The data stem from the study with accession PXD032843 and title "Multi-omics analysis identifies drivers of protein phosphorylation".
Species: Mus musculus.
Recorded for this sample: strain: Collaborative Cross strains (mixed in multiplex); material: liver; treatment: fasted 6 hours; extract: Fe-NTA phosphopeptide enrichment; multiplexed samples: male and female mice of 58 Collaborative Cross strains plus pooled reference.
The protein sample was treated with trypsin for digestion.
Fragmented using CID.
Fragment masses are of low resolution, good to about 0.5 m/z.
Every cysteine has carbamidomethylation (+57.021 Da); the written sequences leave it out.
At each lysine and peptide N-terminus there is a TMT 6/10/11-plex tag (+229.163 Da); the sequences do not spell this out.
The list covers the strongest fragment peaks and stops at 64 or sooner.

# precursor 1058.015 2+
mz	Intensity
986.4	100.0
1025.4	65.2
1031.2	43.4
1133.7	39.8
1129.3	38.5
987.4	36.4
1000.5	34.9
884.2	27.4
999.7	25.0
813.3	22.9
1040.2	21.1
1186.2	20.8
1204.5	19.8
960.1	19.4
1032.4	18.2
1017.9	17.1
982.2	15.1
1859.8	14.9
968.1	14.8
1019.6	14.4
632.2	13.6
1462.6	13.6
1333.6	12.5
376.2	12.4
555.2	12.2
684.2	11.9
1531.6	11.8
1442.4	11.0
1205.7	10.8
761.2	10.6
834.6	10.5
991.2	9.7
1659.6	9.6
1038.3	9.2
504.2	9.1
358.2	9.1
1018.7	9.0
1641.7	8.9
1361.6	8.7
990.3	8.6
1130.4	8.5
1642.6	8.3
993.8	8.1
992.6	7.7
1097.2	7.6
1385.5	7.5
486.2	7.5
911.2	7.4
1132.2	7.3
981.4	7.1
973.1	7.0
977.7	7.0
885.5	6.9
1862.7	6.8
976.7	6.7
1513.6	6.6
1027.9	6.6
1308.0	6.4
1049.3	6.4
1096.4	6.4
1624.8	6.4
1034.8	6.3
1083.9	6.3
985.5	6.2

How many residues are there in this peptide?
Number of residues: 13.

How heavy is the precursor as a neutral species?
Applying (m/z − 1.00728) × 2 yields 2114.015 Da.

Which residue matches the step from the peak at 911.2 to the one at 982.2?
Measured gap 71.0 versus residue mass 71.0: a match to alanine (A).

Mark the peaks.
376.2 → y1
504.2 → y2
632.2 → y3
761.2 → y4
986.4 → y6
1133.7 → y7
1204.5 → y8
1333.6 → y9
1462.6 → y10
911.2 → b5
982.2 → b6
1129.3 → b7
1531.6 → y11-H3PO4
1659.6 → y12-H3PO4
555.2 → b3-H3PO4
684.2 → b4-H3PO4
813.3 → b5-H3PO4
884.2 → b6-H3PO4
1031.2 → b7-H3PO4
1385.5 → b10-H3PO4
1513.6 → b11-H3PO4
1641.7 → b12-H3PO4
358.2 → b1 or y1-H2O
987.4 → y6 13C
1032.4 → b7-H3PO4 13C
1130.4 → b7 13C
1642.6 → b12-H3PO4 13C

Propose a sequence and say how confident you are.
QQS[Phospho]EEAFPQEQQK
ID confidence: 99%
Other possibilities: none

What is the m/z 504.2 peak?
m/z 504.2 corresponds to y2, i.e. the last 2 residues (QK), charge 1+.

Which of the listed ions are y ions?
y1, y2, y3, y4, y6, y7, y8, y9 and y10.

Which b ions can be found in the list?
b5, b6 and b7.

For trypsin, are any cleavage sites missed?
No missed sites.